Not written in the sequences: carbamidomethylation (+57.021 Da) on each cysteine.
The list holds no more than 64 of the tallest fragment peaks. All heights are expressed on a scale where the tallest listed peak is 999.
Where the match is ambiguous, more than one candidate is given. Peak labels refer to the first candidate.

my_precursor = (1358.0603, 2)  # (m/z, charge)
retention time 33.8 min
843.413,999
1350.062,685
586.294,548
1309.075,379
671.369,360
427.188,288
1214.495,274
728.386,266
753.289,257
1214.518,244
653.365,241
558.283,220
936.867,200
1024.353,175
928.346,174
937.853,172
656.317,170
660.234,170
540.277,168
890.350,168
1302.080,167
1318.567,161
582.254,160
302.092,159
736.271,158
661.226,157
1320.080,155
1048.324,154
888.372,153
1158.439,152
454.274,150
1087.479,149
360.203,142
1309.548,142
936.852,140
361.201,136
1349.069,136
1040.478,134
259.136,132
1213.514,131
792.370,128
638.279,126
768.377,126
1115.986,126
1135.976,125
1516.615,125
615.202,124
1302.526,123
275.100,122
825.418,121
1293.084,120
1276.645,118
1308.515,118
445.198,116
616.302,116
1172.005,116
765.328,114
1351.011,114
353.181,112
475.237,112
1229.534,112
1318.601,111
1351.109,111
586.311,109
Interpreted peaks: [(360.203, "y3"), (427.188, "b6-H2O"), (445.198, "b6"), (540.277, "b7-H2O"), (558.283, "b7"), (586.294, "y5"), (653.365, "b8-H2O"), (671.369, "b8"), (728.386, "b9"), (736.271, "y6-NH3"), (753.289, "y6"), (792.370, "y7-H3PO4"), (825.418, "b10-H2O"), (843.413, "b10"), (890.350, "y7"), (928.346, "y16-NH3²⁺"), (936.867, "y16²⁺"), (1135.976, "y20²⁺"), (1213.514, "y10"), (1229.534, "b13"), (1309.075, "prec-H3PO4²⁺"), (1349.069, "prec-H2O²⁺")]
Interpretation: ATGSAGLLGDPECEGSPPEHS[Phospho]PEQGR
ID confidence: highly likely
Mods: phosphorylation on S21; Molecular formula: C107H168N33O46PS; Calculated monoisotopic mass: 2714.1280 Da; Error: -8.1 ppm; Cleavages seen: 11 of 25; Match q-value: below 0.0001; From protein: Brefeldin A-inhibited guanine nucleotide-exchange protein 3 (ARFGEF3, Q5TH69); Observed mass: 2714.106 Da; Order not fixed by the main ion series: A1-G6, P11-C13, E14-S16, P17-E19, P22-E23, Q24-R26

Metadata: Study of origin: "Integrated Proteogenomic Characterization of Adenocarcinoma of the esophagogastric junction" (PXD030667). Origin (species): Homo sapiens. Digest: trypsin. The instrument in this experiment was autoflex.